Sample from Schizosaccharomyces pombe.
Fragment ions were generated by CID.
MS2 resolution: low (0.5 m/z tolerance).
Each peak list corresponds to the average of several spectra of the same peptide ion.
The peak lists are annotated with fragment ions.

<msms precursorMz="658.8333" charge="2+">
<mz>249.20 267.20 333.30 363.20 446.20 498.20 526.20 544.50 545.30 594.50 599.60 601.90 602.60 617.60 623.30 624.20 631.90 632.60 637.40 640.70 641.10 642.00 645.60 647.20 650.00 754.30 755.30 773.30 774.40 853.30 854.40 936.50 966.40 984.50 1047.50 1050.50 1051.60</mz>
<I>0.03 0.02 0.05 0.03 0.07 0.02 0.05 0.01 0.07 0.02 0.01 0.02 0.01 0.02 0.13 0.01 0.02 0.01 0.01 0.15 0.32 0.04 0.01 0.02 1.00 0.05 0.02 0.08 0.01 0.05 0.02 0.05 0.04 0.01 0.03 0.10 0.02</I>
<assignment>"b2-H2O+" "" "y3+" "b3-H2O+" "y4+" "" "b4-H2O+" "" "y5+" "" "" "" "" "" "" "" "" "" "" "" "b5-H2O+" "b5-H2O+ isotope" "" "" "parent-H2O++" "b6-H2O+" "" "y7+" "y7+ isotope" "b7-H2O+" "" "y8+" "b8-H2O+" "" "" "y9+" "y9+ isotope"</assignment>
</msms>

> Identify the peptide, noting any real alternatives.
EHNYDIVLGTR, probability 99%

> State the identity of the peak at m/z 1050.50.
The peak at m/z 1050.50 is y9+: the last 9 residues (NYDIVLGTR), charge 1+.